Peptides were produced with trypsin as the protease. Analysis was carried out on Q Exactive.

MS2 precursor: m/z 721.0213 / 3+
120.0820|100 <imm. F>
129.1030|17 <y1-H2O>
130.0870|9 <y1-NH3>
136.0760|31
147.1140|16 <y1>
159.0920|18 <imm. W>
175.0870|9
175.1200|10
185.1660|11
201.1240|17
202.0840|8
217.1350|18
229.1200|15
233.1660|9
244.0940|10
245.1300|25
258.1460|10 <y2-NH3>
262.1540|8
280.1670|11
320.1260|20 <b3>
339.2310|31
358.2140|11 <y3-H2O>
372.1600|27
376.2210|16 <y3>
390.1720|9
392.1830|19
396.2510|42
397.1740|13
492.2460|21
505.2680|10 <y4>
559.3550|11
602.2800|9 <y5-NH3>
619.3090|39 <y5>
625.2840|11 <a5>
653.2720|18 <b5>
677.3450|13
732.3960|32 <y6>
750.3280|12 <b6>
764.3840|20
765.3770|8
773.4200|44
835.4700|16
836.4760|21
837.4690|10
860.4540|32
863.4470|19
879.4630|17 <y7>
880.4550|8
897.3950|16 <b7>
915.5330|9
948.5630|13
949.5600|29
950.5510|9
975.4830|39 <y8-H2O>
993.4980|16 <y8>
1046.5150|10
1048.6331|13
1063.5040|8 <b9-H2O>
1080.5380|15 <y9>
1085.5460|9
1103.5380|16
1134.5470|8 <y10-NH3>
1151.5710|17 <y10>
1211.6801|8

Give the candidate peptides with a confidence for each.
FGDFWPFIASNFLNETQK (confident, 99%)

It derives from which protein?
4-alpha-glucanotransferase DPE2 (DPE2, Q8RXD9), residues 622 to 639; number of other genes with the same peptide: 3.